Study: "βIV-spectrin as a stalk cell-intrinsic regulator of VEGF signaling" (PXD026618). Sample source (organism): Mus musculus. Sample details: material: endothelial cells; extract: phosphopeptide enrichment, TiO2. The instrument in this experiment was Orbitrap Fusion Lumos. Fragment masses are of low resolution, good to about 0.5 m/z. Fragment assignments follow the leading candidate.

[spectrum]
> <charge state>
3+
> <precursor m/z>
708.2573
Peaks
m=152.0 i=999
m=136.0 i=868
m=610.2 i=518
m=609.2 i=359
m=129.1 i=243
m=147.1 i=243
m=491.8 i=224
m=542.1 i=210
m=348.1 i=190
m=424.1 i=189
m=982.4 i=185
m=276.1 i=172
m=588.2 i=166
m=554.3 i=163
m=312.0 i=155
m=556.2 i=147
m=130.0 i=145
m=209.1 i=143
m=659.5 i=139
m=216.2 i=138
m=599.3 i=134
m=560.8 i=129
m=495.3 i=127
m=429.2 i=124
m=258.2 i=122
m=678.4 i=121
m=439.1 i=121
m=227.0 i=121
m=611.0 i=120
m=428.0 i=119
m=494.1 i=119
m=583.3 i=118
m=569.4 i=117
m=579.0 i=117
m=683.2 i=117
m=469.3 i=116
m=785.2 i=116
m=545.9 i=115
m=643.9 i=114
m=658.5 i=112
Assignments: no ion series assigned
Candidates: unassigned